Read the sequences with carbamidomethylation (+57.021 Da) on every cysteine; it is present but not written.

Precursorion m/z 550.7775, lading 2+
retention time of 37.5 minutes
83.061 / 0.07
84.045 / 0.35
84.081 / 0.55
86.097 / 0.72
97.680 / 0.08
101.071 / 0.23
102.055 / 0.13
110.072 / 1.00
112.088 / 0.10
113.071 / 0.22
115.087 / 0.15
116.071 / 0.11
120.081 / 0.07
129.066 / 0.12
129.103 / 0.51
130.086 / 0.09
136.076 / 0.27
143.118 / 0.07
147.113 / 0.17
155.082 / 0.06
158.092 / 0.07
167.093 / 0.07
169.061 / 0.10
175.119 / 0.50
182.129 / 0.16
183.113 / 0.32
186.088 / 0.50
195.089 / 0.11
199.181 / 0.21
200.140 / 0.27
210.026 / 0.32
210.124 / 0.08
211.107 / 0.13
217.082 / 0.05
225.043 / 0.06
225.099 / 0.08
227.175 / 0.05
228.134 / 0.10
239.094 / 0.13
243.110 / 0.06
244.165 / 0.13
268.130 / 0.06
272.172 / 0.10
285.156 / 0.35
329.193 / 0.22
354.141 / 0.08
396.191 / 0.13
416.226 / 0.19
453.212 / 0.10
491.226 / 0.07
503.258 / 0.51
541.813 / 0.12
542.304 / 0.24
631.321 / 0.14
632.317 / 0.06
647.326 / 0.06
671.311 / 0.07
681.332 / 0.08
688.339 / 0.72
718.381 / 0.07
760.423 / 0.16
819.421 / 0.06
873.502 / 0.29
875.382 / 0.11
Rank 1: QVGQGQSSGPR, 0.99
Modifications: none
Formula: C43H73N17O17
Cleavages seen: 9 of 10
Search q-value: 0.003
Organism: Homo sapiens
Peptide ends: one end was not made by the enzyme
Interpreted peaks: 688.339 y7; 503.258 y5; 175.119 y1; 285.156 b3; 84.045 Q-NH3 immonium; 200.140 a2; 101.071 a1; 329.193 y3; 416.226 y4; 631.321 y6; 211.107 b2-NH3; 396.191 b4-NH3; 228.134 b2; 453.212 b5-NH3; 112.088 R-NH3 immonium; 272.172 y2; 210.124 b2-H2O; 158.092 y1-NH3; 671.311 y7-NH3; 268.130 b3-NH3; 243.110 int. GQG

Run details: Sample from Homo sapiens. The sample: material: reconstructed human epidermis; treatment: phthalic anhydride (13C). Proteolysis: trypsin. Data were collected on Q Exactive HF.